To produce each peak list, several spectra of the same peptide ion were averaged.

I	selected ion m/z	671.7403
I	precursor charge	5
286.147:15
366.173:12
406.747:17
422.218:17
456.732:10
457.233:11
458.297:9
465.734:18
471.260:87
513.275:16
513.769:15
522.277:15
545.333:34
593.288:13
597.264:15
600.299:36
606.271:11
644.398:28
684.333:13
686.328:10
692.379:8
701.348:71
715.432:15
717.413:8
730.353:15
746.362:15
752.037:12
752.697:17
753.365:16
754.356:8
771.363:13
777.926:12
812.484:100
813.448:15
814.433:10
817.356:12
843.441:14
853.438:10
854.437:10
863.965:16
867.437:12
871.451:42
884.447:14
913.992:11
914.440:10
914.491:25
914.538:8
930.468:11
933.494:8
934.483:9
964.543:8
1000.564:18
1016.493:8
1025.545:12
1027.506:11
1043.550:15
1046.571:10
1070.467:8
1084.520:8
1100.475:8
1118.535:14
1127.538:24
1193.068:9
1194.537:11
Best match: DHILNHLSIPAAC[+57.0215]FTHPEISMVGLTEPQAR
Match confidence: 0.99
Modifications: carbamidomethylation on C13; Explained intensity: 51%; Bond coverage: 15 of 29; Order not shown by the fragments: D1-I3, L4-N5, P10-H16, P17-E18, I19-S20, P27-R30
Labelled peaks: 366.17: b3, 422.22: b7 2+, 456.73: b8-H2O 2+, 457.23: b8-NH3 2+, 465.73: b8 2+, 471.26: y4, 513.28: b9-H2O 2+, 513.77: b9-NH3 2+, 522.28: b9 2+, 593.29: b5, 600.30: y5, 684.33: y6-NH3, 701.35: y6, 730.35: b6, 752.04: b20 3+, 771.36: y21 3+, 814.43: y7, 843.44: b7, 853.44: y8-H2O, 854.44: y8-NH3, 871.45: y8, 914.44: b16 2+, 930.47: b8, 1025.55: b9-H2O, 1027.51: b18 2+, 1043.55: b9, 1084.52: y10-NH3, 1118.54: b20-H2O 2+, 1127.54: b20 2+, 1193.07: b21 2+

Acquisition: Material from Zea mays was analysed. Precursor fragmentation: CID.